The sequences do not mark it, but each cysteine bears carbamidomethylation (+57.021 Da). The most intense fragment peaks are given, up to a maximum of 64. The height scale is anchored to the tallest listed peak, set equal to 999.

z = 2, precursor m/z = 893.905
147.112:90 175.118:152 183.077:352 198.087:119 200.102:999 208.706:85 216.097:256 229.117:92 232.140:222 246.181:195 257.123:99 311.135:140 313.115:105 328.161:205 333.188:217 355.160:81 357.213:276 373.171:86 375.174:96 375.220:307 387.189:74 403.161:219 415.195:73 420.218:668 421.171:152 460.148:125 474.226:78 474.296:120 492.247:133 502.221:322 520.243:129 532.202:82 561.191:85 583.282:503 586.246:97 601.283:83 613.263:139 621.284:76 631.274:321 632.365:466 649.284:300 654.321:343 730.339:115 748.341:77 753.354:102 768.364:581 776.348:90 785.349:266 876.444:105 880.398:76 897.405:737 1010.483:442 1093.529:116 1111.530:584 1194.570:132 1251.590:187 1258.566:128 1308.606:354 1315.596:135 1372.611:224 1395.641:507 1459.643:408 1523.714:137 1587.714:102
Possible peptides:
1) AQQSGGM(+15.99)TLENAYSTGR [very strong]
Chemical formula: C71H115N23O29S
Monoisotopic mass: 1785.7952 Da
Share of listed intensity explained: 66%
Bond coverage: 15 of 16
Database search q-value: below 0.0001
Measured neutral mass: 1785.795 Da
Fragment ions: 175.118 y(1), 232.140 y(2), 333.188 y(3), 420.218 y(4), 583.282 y(5), 654.321 y(6), 768.364 y(7), 897.405 y(8), 1010.483 y(9), 1111.530 y(10), 1258.566 y(11), 1315.596 y(12), 1372.611 y(13), 1459.643 y(14), 730.339 y(14)++, 1587.714 y(15), 200.102 b(2), 328.161 b(3), 415.195 b(4), 1093.529 y(10)-H2O, 1194.570 y(11)-CH4SO, 621.284 y(11)-NH3++, 1251.590 y(12)-CH4SO, 649.284 y(12)-H2O++, 1395.641 y(14)-CH4SO, 1523.714 y(15)-CH4SO, 785.349 y(15)-H2O++, 183.077 b(2)-NH3, 311.135 b(3)-NH3, 198.087 internal-QS-H2O, 216.097 internal-QS, 257.123 internal-QQ

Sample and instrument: The proteins were cleaved with trypsin. Instrument = Q Exactive; fragmentation = HCD.